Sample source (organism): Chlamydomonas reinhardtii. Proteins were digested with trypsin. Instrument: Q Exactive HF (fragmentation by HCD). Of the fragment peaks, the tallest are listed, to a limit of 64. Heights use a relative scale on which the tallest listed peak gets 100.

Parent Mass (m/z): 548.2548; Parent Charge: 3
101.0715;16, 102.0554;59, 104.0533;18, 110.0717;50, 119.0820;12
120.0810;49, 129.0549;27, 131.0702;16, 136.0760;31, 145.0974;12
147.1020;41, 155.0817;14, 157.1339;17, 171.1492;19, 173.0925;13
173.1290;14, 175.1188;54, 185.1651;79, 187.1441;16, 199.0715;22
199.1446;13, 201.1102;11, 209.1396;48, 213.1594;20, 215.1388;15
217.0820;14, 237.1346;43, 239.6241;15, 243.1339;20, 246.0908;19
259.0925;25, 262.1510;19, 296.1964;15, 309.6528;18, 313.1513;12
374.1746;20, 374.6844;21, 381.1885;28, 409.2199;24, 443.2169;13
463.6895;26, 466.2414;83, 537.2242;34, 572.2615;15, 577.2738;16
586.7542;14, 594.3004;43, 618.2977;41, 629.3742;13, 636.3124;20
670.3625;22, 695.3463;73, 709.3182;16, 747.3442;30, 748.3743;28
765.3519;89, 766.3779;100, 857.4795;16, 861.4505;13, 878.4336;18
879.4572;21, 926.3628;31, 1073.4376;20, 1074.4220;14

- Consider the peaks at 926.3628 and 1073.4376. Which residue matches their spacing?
  A gap of 147.0748 fits phenylalanine (F), residue mass 147.0684.

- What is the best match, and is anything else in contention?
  {"VLEEVFGC[Carbamidomethyl]HEHMR": "99%"}

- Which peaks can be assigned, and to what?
  175.12 (y1), 443.22 (y3), 572.26 (y4), 709.32 (y5), 926.36 (y7), 463.69 (y7²⁺), 1073.44 (y8), 537.22 (y8²⁺), 586.75 (y9²⁺), 213.16 (b2), 185.17 (a2), 102.06 (imm. E), 104.05 (imm. M), 110.07 (imm. H), 120.08 (imm. F)
Probably co-isolated: HVSGPASELATQGFSR (3+), giving 237.13 (b2), 262.15 (y2), 381.19 (b4), 409.22 (y3), 466.24 (y4), 594.30 (y5), 636.31 (b7), 695.35 (y6), 765.35 (b8), 766.38 (y7), 878.43 (b9)